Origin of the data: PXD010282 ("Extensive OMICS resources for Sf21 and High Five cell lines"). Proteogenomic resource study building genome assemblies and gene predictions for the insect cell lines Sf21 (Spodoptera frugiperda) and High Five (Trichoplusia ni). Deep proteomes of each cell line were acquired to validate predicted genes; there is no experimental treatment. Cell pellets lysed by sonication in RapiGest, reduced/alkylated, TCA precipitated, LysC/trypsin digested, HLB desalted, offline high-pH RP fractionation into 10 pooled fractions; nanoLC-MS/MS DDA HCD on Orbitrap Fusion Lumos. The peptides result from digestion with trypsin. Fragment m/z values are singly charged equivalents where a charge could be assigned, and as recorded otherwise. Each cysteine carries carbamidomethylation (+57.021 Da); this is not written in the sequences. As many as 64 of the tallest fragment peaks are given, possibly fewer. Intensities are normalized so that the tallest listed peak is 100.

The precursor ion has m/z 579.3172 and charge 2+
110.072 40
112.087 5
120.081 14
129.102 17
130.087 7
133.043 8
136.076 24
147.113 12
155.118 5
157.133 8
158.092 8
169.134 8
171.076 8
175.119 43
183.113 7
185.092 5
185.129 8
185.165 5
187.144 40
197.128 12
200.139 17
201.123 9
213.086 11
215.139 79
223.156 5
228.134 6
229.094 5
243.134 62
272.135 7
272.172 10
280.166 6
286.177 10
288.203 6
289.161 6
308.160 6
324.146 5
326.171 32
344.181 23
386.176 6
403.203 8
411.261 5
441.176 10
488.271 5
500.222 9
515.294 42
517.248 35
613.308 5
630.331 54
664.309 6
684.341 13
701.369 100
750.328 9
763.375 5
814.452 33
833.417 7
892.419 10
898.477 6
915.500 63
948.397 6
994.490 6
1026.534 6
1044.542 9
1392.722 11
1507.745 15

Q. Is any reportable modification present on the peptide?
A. Modifications to report: none.

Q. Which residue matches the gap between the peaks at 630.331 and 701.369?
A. The distance between the peaks is 71.038, which fits the residue mass of alanine (A), 71.037.

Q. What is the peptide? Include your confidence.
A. LETLALNNNR [high]

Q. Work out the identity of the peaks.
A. 175.119 y1 | 289.161 y2 | 403.203 y3 | 517.248 y4 | 630.331 y5 | 701.369 y6 | 814.452 y7 | 915.500 y8 | 1044.542 y9 | 243.134 b2 | 344.181 b3 | 158.092 y1-NH3 | 272.135 y2-NH3 | 386.176 y3-NH3 | 500.222 y4-NH3 | 613.308 y5-NH3 | 684.341 y6-NH3 | 898.477 y8-NH3 | 1026.534 y9-H2O | 326.171 b3-H2O | 215.139 a2 | 157.133 LA-CO internal | 185.129 LA internal | 200.139 LN-CO internal | 228.134 LN internal | 229.094 NN internal | 286.177 TLA internal | 112.087 R-NH3 immonium

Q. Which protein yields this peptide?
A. SFRICE_018658 (SFRICE_018658, A0A2H1WDY9, Spodoptera frugiperda), residues 1205 to 1214.

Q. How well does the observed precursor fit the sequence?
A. The computed m/z is 579.3173; the error is therefore -0.2 ppm.

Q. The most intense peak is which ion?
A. Ion: y6. m/z: 701.369. Corresponds to the last 6 residues (ALNNNR), charge 1+.

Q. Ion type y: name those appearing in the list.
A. y1, y2, y3, y4, y5, y6, y7, y8 and y9.